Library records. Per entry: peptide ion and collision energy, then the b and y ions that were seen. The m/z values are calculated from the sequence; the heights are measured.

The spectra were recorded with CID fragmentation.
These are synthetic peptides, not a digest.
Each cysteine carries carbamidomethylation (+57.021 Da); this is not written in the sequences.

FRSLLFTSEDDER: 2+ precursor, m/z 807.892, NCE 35
mass=304.162, height=510 = y2
mass=419.188, height=100 = y3
mass=504.293, height=10 = b4
mass=534.215, height=40 = y4
mass=617.377, height=40 = b5
mass=663.258, height=20 = y5
mass=734.357, height=20 = y12^2+
mass=750.290, height=50 = y6
mass=764.445, height=60 = b6
mass=851.338, height=70 = y7
mass=865.493, height=20 = b7
mass=952.525, height=10 = b8
mass=998.406, height=100 = y8
mass=1081.568, height=80 = b9
mass=1111.490, height=50 = y9
mass=1196.595, height=250 = b10
mass=1224.574, height=30 = y10
mass=1311.622, height=1000 = b11
mass=1440.664, height=70 = b12

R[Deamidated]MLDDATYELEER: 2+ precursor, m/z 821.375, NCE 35
mass=289.133, height=110 = b2
mass=304.162, height=220 = y2
mass=402.217, height=90 = b3
mass=402.681, height=40 = b7^2+
mass=433.204, height=570 = y3
mass=505.743, height=10 = y8^2+
mass=517.244, height=50 = b4
mass=546.288, height=600 = y4
mass=605.276, height=10 = b10^2+
mass=632.271, height=80 = b5
mass=675.331, height=790 = y5
mass=677.312, height=430 = y11^2+
mass=703.308, height=90 = b6
mass=734.319, height=80 = b12^2+
mass=742.832, height=400 = y12^2+
mass=804.356, height=930 = b7
mass=838.394, height=1000 = y6
mass=939.442, height=930 = y7
mass=967.419, height=60 = b8
mass=1010.479, height=490 = y8
mass=1096.462, height=100 = b9
mass=1125.506, height=510 = y9
mass=1209.546, height=80 = b10
mass=1240.533, height=740 = y10
mass=1338.588, height=100 = b11
mass=1353.617, height=420 = y11
mass=1467.631, height=60 = b12
mass=1484.657, height=40 = y12

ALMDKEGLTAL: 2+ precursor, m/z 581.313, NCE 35
mass=185.128, height=160 = b2
mass=203.139, height=140 = y2
mass=304.187, height=190 = y3
mass=316.169, height=140 = b3
mass=417.271, height=60 = y4
mass=423.732, height=40 = y8^2+
mass=429.723, height=60 = b8^2+
mass=431.196, height=140 = b4
mass=474.292, height=60 = y5
mass=480.247, height=230 = b9^2+
mass=489.252, height=800 = y9^2+
mass=515.766, height=1000 = b10^2+
mass=545.794, height=110 = y10^2+
mass=559.291, height=200 = b5
mass=603.335, height=110 = y6
mass=688.333, height=100 = b6
mass=731.430, height=260 = y7
mass=745.355, height=70 = b7
mass=846.457, height=510 = y8
mass=858.439, height=550 = b8
mass=959.487, height=370 = b9
mass=977.497, height=870 = y9
mass=1030.524, height=210 = b10

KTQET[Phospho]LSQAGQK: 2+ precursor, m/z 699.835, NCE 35
mass=230.150, height=70 = b2
mass=275.171, height=30 = y2
mass=332.193, height=160 = y3
mass=358.208, height=40 = b3
mass=403.230, height=300 = y4
mass=434.694, height=20 = b7^2+
mass=487.251, height=170 = b4
mass=531.289, height=180 = y5
mass=534.242, height=20 = b9^2+
mass=562.753, height=10 = b10^2+
mass=585.264, height=90 = y10^2+
mass=618.321, height=1000 = y6
mass=626.782, height=60 = b11^2+
mass=635.787, height=180 = y11^2+
mass=668.265, height=130 = b5
mass=731.405, height=720 = y7
mass=781.349, height=130 = b6
mass=868.381, height=70 = b7
mass=912.419, height=160 = y8
mass=996.440, height=120 = b8
mass=1041.461, height=50 = y9
mass=1067.477, height=130 = b9
mass=1124.498, height=50 = b10
mass=1169.520, height=10 = y10
mass=1252.557, height=160 = b11
mass=1270.568, height=200 = y11

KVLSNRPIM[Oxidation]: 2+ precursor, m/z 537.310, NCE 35
mass=166.053, height=60 = y1
mass=228.171, height=80 = b2
mass=266.649, height=10 = y4^2+
mass=279.137, height=20 = y2
mass=323.671, height=40 = y5^2+
mass=341.255, height=80 = b3
mass=376.190, height=80 = y3
mass=398.245, height=40 = b7^2+
mass=423.729, height=40 = y7^2+
mass=428.287, height=50 = b4
mass=454.787, height=240 = b8^2+
mass=473.263, height=300 = y8^2+
mass=532.291, height=20 = y4
mass=646.334, height=130 = y5
mass=698.431, height=100 = b6
mass=733.366, height=430 = y6
mass=846.450, height=1000 = y7
mass=908.568, height=110 = b8
mass=945.519, height=460 = y8

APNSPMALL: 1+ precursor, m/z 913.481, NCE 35
mass=316.223, height=20 = y3
mass=370.172, height=40 = b4
mass=467.225, height=20 = b5
mass=544.316, height=400 = y5
mass=598.265, height=150 = b6
mass=631.348, height=90 = y6
mass=669.302, height=320 = b7
mass=745.391, height=30 = y7
mass=782.387, height=1000 = b8
mass=842.444, height=80 = y8

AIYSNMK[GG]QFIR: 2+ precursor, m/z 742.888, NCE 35
mass=288.203, height=80 = y2
mass=348.192, height=40 = b3
mass=435.271, height=220 = y3
mass=468.758, height=20 = y6^2+
mass=525.755, height=60 = b8^2+
mass=549.267, height=20 = b5
mass=563.330, height=320 = y4
mass=569.295, height=170 = y8^2+
mass=650.827, height=1000 = y9^2+
mass=680.307, height=90 = b6
mass=707.369, height=50 = y10^2+
mass=805.468, height=290 = y5
mass=922.445, height=110 = b7
mass=936.508, height=180 = y6
mass=1050.551, height=240 = y7
mass=1137.583, height=240 = y8
mass=1197.572, height=50 = b9
mass=1300.647, height=80 = y9
mass=1310.656, height=170 = b10

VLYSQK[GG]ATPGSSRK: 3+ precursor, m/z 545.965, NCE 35
mass=213.160, height=90 = b2
mass=316.180, height=100 = y6^2+
mass=366.704, height=50 = y7^2+
mass=376.223, height=30 = b3
mass=402.222, height=40 = y8^2+
mass=417.229, height=130 = b6^2+
mass=452.748, height=130 = b7^2+
mass=463.255, height=20 = b4
mass=503.272, height=300 = b8^2+
mass=523.291, height=60 = y9^2+
mass=534.299, height=190 = y5
mass=587.320, height=40 = y10^2+
mass=591.314, height=10 = b5
mass=630.836, height=180 = y11^2+
mass=631.352, height=270 = y6
mass=667.341, height=20 = b12^2+
mass=712.368, height=1000 = y12^2+
mass=732.400, height=100 = y7
mass=745.392, height=20 = b13^2+
mass=768.910, height=110 = y13^2+
mass=803.437, height=130 = y8
mass=833.452, height=30 = b6
mass=904.489, height=20 = b7
mass=1005.536, height=20 = b8

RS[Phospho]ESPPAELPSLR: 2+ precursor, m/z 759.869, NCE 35
mass=288.203, height=20 = y2
mass=324.107, height=80 = b2
mass=375.235, height=50 = y3
mass=467.687, height=20 = b8^2+
mass=472.288, height=360 = y4
mass=490.282, height=100 = y9^2+
mass=524.229, height=10 = b9^2+
mass=540.181, height=160 = b4
mass=572.755, height=100 = b10^2+
mass=585.372, height=520 = y5
mass=616.271, height=30 = b11^2+
mass=637.234, height=30 = b5
mass=672.813, height=10 = b12^2+
mass=681.819, height=50 = y12^2+
mass=714.414, height=70 = y6
mass=734.287, height=20 = b6
mass=785.452, height=30 = y7
mass=805.324, height=60 = b7
mass=882.504, height=100 = y8
mass=934.367, height=220 = b8
mass=979.557, height=1000 = y9
mass=1047.451, height=200 = b9
mass=1066.589, height=210 = y10
mass=1144.503, height=20 = b10
mass=1195.632, height=120 = y11
mass=1344.620, height=50 = b12
mass=1362.630, height=10 = y12

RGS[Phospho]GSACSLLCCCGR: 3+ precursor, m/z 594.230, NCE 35
mass=175.119, height=30 = y1
mass=191.068, height=10 = b3^2+
mass=232.140, height=60 = y2
mass=276.604, height=70 = y4^2+
mass=356.620, height=330 = y5^2+
mass=378.628, height=20 = b7^2+
mass=381.128, height=10 = b3
mass=392.171, height=180 = y3
mass=413.162, height=390 = y6^2+
mass=422.144, height=40 = b8^2+
mass=438.150, height=20 = b4
mass=469.704, height=300 = y7^2+
mass=478.686, height=160 = b9^2+
mass=513.220, height=160 = y8^2+
mass=525.182, height=100 = b5
mass=535.228, height=380 = b10^2+
mass=552.202, height=410 = y4
mass=615.244, height=60 = b11^2+
mass=628.754, height=20 = y10^2+
mass=672.270, height=20 = y11^2+
mass=695.259, height=110 = b12^2+
mass=700.781, height=10 = y12^2+
mass=712.232, height=1000 = y5
mass=756.249, height=120 = b7
mass=775.274, height=70 = b13^2+
mass=784.280, height=10 = y13^2+
mass=803.785, height=50 = b14^2+
mass=825.316, height=500 = y6
mass=843.281, height=80 = b8
mass=938.401, height=130 = y7
mass=956.366, height=180 = b9
mass=1025.432, height=30 = y8
mass=1069.450, height=110 = b10
mass=1229.480, height=10 = b11

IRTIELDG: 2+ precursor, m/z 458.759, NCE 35
mass=191.066, height=150 = y2
mass=270.192, height=40 = b2
mass=304.150, height=70 = y3
mass=363.729, height=60 = b6^2+
mass=421.243, height=1000 = b7^2+
mass=433.193, height=50 = y4
mass=484.324, height=90 = b4
mass=613.367, height=270 = b5
mass=647.325, height=20 = y6
mass=726.451, height=360 = b6

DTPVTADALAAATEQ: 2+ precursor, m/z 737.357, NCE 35
mass=276.119, height=60 = y2
mass=314.135, height=10 = b3
mass=377.167, height=310 = y3
mass=413.203, height=140 = b4
mass=448.204, height=580 = y4
mass=514.251, height=50 = b5
mass=519.241, height=570 = y5
mass=585.288, height=100 = b6
mass=590.278, height=710 = y6
mass=700.315, height=100 = b7
mass=703.362, height=220 = y7
mass=771.352, height=120 = b8
mass=774.399, height=110 = y8
mass=884.436, height=760 = b9
mass=889.426, height=220 = y9
mass=955.473, height=780 = b10
mass=960.463, height=80 = y10
mass=1026.510, height=1000 = b11
mass=1061.511, height=350 = y11
mass=1097.547, height=680 = b12
mass=1160.579, height=20 = y12
mass=1198.595, height=110 = b13
mass=1257.632, height=10 = y13
mass=1327.638, height=150 = b14

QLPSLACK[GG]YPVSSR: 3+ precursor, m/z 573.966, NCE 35
mass=224.629, height=60 = y4^2+
mass=242.150, height=80 = b2
mass=262.151, height=20 = y2
mass=273.156, height=230 = y5^2+
mass=349.183, height=80 = y3
mass=354.687, height=50 = y6^2+
mass=448.251, height=50 = y4
mass=475.756, height=70 = y7^2+
mass=506.766, height=10 = b8^2+
mass=539.319, height=20 = b5
mass=545.304, height=1000 = y5
mass=555.772, height=160 = y8^2+
mass=588.298, height=20 = b9^2+
mass=591.290, height=130 = y9^2+
mass=610.356, height=30 = b6
mass=636.824, height=110 = b10^2+
mass=647.832, height=30 = y10^2+
mass=691.348, height=20 = y11^2+
mass=708.367, height=130 = y6
mass=739.875, height=920 = y12^2+
mass=770.387, height=40 = b7
mass=773.390, height=10 = b13^2+
mass=796.417, height=10 = y13^2+
mass=950.505, height=10 = y7

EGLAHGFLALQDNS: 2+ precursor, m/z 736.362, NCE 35
mass=220.093, height=20 = y2
mass=300.155, height=80 = b3
mass=335.120, height=110 = y3
mass=356.674, height=20 = b7^2+
mass=371.193, height=30 = b4
mass=413.216, height=20 = b8^2+
mass=448.735, height=30 = b9^2+
mass=463.178, height=430 = y4
mass=505.277, height=50 = b10^2+
mass=508.251, height=80 = b5
mass=551.270, height=20 = y10^2+
mass=565.273, height=40 = b6
mass=569.306, height=170 = b11^2+
mass=576.262, height=440 = y5
mass=586.788, height=40 = y11^2+
mass=626.820, height=300 = b12^2+
mass=643.330, height=70 = y12^2+
mass=647.299, height=390 = y6
mass=671.841, height=170 = y13^2+
mass=683.841, height=750 = b13^2+
mass=712.341, height=230 = b7
mass=760.384, height=140 = y7
mass=825.425, height=650 = b8
mass=896.462, height=810 = b9
mass=907.452, height=20 = y8
mass=964.473, height=120 = y9
mass=1009.547, height=1000 = b10
mass=1101.532, height=60 = y10
mass=1137.605, height=610 = b11
mass=1172.569, height=80 = y11
mass=1252.632, height=220 = b12